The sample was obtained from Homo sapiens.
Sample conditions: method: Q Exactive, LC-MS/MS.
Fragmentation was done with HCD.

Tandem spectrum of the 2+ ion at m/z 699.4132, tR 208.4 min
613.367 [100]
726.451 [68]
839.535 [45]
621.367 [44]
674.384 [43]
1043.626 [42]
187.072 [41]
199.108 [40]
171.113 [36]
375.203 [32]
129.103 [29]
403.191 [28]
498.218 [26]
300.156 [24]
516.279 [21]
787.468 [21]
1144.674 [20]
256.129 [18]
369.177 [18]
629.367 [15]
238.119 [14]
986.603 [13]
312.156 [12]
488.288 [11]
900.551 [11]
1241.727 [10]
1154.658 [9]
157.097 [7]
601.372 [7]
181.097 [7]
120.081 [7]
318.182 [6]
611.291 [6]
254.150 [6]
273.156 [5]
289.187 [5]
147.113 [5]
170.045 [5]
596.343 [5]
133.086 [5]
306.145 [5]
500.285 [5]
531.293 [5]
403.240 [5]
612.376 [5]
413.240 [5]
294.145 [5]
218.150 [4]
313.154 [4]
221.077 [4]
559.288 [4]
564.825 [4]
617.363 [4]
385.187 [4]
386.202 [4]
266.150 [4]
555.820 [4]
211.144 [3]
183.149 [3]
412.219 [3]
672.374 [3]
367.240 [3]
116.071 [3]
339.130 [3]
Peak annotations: y5 = 613.367 | y6 = 726.451 | y7 = 839.535 | y8 = 986.603 | y9 = 1043.626 | y10 = 1144.674 | y11 = 1241.727 | y11^2 = 621.367 | b2 = 157.097 | b3 = 254.150 | b5 = 412.219 | b6 = 559.288 | b7 = 672.374 | y3-NH3 = 386.202 | y5-NH3 = 596.343 | a2 = 129.103 | a6 = 531.293 | PT-CO internal = 171.113 | PT-H2O internal = 181.097 | LP-CO internal = 183.149 | PT internal = 199.108 | LP internal = 211.144 | PTG-H2O internal = 238.119 | PTG internal = 256.129 | TGF internal = 306.145 | GFI internal = 318.182 | PTGFI internal = 516.279 | PTGFIL internal = 629.367 | Imm-F = 120.081
Proposed sequence: GVPTGFILPIRDI [99%]
Mods: none
Monoisotopic mass: 1396.8078 Da
Mass error: +2.9 ppm
Intensity explained: 61%
Bonds covered: 7 of 12
Protein match: C-1-tetrahydrofolate synthase, cytoplasmic (MTHFD1, P11586)
Protein positions: 879-891
Order not fixed by the main ion series: G1-V2, P9-I13